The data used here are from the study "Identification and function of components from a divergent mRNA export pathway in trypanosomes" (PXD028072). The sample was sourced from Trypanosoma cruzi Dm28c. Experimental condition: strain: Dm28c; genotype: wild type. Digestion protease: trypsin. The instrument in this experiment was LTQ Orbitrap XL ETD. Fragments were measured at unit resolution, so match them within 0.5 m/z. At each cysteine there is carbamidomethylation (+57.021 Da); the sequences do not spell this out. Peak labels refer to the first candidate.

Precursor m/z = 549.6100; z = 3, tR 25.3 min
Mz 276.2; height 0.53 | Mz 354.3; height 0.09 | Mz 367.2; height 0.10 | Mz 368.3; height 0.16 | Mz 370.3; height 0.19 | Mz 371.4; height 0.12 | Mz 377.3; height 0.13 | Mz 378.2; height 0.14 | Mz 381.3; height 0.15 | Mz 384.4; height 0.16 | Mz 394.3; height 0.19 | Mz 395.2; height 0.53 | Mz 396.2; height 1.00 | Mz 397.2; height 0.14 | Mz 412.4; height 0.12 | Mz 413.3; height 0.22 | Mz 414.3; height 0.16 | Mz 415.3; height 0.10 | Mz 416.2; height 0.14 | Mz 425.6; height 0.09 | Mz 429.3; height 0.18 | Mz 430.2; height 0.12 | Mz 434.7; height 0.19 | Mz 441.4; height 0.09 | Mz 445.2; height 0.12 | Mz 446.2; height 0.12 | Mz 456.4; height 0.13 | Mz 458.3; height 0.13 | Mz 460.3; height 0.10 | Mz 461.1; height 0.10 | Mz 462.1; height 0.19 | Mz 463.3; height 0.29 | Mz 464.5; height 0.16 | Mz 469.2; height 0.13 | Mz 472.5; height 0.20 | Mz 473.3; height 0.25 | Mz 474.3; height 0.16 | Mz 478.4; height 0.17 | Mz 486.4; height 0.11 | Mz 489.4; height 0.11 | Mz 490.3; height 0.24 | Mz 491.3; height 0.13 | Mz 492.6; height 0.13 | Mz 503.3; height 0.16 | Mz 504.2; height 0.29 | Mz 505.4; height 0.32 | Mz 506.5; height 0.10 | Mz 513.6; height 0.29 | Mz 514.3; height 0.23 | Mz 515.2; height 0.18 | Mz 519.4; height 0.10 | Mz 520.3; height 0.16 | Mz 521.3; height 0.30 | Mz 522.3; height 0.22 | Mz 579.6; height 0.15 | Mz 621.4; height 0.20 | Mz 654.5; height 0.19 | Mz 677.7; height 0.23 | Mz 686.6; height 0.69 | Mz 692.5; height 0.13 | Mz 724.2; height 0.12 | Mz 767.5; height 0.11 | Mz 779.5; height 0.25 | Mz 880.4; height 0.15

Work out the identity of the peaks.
{"b13²⁺": 686.6, "y2": 276.2, "y7": 779.5, "y4-NH3": 473.3, "y4": 490.3, "y5": 621.4, "b6": 654.5, "b4-H2O": 370.3, "b9²⁺": 478.4, "b7²⁺": 384.4, "b11²⁺": 579.6, "y6": 692.5, "b7": 767.5}

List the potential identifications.
TGKTEHLTSAMVDTR
ID confidence: 99%

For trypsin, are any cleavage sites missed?
1, on the C-terminal side of K3.

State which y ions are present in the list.
y2, y4, y5, y6 and y7.

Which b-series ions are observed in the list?
b6, b7, b9, b11 and b13.

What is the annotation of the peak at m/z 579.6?
The ion b11²⁺ gives the peak at m/z 579.6; it corresponds to the first 11 residues (TGKTEHLTSAM), charge 2+.